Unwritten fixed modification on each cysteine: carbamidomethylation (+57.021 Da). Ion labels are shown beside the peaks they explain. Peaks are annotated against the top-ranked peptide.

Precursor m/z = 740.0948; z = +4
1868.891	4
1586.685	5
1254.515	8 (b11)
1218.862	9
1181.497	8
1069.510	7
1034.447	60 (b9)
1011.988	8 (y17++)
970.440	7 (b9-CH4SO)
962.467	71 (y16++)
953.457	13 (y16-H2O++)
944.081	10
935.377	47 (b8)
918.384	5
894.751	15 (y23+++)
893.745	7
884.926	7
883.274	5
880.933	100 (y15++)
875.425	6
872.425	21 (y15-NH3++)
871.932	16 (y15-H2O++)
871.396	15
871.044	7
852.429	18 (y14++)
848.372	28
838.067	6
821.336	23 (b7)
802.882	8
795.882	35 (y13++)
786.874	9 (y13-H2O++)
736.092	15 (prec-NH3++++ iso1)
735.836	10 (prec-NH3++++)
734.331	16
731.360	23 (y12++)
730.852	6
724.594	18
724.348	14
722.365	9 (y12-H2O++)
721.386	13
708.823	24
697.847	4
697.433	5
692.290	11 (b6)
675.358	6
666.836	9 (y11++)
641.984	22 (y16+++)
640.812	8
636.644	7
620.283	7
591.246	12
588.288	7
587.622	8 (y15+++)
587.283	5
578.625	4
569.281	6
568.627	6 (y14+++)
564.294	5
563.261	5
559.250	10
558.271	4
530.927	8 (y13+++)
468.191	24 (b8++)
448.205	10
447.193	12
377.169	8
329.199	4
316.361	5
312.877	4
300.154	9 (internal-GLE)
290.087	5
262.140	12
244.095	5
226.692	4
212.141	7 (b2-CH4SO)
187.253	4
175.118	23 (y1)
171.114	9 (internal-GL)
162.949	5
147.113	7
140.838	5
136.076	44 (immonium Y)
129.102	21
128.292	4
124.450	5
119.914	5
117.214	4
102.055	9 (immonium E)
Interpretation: KM[+15.9949]ATDEENVYGLEENAQSRQESTRR
How sure: high
Competing matches: none found
Mods: oxidation on M2
Molecular formula: C118H193N39O48S
Theoretical neutral mass: 2956.3581 Da
Precursor error: -2.7 ppm
From protein: GTPase IMAP family member 1 (GIMAP1, Q8WWP7)
Taxon: Homo sapiens
Measured neutral mass: 2956.350 Da

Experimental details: In terms of species, the sample is from Homo sapiens. Proteins were cut into peptides with trypsin. Fragmentation by HCD.